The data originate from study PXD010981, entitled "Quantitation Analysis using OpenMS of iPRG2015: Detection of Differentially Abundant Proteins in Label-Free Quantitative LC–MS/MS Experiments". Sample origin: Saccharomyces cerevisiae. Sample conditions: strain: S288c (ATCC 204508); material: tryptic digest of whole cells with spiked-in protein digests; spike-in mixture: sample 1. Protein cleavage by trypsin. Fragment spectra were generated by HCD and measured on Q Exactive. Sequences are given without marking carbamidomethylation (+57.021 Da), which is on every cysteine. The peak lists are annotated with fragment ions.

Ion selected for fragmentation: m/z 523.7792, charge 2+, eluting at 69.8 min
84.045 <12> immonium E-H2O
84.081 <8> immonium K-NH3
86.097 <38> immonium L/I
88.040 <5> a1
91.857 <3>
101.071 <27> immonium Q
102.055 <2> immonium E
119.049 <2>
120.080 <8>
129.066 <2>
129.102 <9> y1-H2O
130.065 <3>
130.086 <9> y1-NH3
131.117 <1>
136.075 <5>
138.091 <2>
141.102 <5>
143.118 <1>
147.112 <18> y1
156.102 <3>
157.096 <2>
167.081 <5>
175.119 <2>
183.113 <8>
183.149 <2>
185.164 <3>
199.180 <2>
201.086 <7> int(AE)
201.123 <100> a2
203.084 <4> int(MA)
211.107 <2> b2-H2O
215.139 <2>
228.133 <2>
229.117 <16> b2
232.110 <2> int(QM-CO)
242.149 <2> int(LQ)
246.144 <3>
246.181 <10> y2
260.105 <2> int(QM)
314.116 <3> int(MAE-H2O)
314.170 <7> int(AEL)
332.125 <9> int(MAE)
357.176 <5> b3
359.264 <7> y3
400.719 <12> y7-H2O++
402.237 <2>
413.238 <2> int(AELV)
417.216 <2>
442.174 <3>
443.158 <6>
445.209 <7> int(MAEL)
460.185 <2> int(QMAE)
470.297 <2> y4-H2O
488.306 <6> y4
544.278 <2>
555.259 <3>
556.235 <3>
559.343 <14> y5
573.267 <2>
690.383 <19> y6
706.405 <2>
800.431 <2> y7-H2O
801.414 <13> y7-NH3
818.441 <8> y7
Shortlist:
1) DLQMAELVK	0.99
Modifications: none; Elemental formula: C45H79N11O15S; Precursor mass error: -3.8 ppm; Explained intensity: 81%; Source protein: Protein SLA2 (SLA2, P33338); Protein positions: 527-535; Precursor neutral mass: 1045.544 Da